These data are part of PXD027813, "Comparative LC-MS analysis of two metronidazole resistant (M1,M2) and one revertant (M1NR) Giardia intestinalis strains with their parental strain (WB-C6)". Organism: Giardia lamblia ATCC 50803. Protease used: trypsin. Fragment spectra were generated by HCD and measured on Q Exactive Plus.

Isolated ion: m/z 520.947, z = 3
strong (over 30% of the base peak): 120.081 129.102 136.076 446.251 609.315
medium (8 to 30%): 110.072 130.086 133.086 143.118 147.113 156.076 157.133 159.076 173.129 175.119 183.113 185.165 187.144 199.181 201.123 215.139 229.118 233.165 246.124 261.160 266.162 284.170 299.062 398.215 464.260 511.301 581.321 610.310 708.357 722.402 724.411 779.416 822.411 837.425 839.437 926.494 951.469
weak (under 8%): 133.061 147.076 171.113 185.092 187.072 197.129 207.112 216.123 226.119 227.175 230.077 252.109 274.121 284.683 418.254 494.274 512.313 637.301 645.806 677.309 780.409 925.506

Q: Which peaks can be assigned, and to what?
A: 110.072 [Imm-H]; 120.081 [Imm-F]; 129.102 [y1-H2O]; 130.086 [y1-NH3]; 136.076 [Imm-Y]; 147.113 [y1]; 201.123 [int LD-CO]; 229.118 [int LD]; 230.077 [int DN]; 252.109 [int NH]; 266.162 [y2-H2O]; 284.170 [y2]; 398.215 [y3]; 418.254 [a4]; 446.251 [b4]; 464.260 [int VLNH]; 494.274 [y4-NH3]; 511.301 [y4]; 581.321 [a5]; 609.315 [b5]; 722.402 [b6]; 724.411 [y6]; 822.411 [y7-NH3]; 837.425 [b7]; 839.437 [y7]; 951.469 [b8]

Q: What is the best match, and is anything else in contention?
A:
1. RAFAYLDNVLNHK | 99%

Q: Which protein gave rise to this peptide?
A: Ribosomal protein L17 (GL50803_0098056, A8BE76, Giardia intestinalis), residues 42 to 54.